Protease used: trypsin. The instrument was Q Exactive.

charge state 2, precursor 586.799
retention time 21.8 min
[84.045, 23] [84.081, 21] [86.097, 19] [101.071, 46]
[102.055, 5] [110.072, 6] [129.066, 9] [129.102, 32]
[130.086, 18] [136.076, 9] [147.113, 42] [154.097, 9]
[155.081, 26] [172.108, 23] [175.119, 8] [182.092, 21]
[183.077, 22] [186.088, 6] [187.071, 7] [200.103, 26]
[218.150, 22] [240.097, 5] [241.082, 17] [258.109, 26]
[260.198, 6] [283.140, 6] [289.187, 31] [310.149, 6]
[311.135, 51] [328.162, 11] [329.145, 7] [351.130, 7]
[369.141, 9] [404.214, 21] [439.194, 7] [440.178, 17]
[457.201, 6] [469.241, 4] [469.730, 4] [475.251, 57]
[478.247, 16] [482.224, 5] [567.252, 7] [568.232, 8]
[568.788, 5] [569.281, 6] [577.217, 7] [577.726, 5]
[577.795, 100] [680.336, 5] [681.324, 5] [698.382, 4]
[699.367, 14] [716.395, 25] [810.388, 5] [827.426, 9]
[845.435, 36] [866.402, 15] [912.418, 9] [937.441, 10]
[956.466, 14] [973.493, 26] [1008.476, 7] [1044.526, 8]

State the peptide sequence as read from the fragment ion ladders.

The precursor, m/z 586.799 with charge state 2+, has neutral mass 1171.583 Da.

y ladder, read from the C-terminal end, beginning with water plus a proton (19.018):
y1 147.113: +128.095 = K
y2 218.150: +71.037 = A
y3 289.187: +71.037 = A
y4 404.214: +115.027 = D
y5 475.251: +71.037 = A
y7 716.395: +241.144 = maybe L/I + Q; order not shown
y8 845.435: +129.040 = E
y9 973.493: +128.058 = Q
y10 1044.526: +71.033 = A
Difference between MH+ and the last y ion: 128.06 = Q

The b ladder begins at 1.007 (a proton) and is read from the N-terminus:
b2 200.103: +199.096 = maybe A + Q; order not shown
b3 328.162: +128.059 = Q
b4 457.201: +129.039 = E

Combined: QAQE[241.144]ADAAK. These steps give only the mass of each gap.

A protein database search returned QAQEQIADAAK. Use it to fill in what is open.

QI accounts for the 241.144 gap (calc. 241.143).
Its calculated mass is 1171.583 Da, and the precursor gives 1171.583.

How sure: almost certain, 99%
Peak annotations: y(1) 147.11 | y(2) 218.15 | y(3) 289.19 | y(4) 404.21 | y(5) 475.25 | y(7) 716.40 | y(8) 845.44 | y(9) 973.49 | y(10) 1044.53 | b(2) 200.10 | b(3) 328.16 | b(4) 457.20 | y(1)-H2O 129.10 | y(1)-NH3 130.09 | y(7)-H2O 698.38 | y(7)-NH3 699.37 | y(8)-H2O 827.43 | y(9)-NH3 956.47 | y(9)-H2O(2+) 478.25 | b(2)-H2O 182.09 | b(2)-NH3 183.08 | b(3)-H2O 310.15 | b(3)-NH3 311.14 | b(4)-H2O 439.19 | b(4)-NH3 440.18 | b(5)-H2O 567.25 | b(5)-NH3 568.23 | b(6)-H2O 680.34 | b(6)-NH3 681.32 | b(8)-H2O 866.40 | b(9)-H2O 937.44 | b(10)-H2O 1008.48 | a(1) 101.07 | a(2) 172.11 | precursor-H2O(2+) 577.80 | int. AD 187.07 | int. QE-H2O 240.10 | int. QE 258.11 | int. AQE 329.15 | imm E-H2O 84.05 | imm K-NH3 84.08 | imm L/I 86.10 | imm E 102.06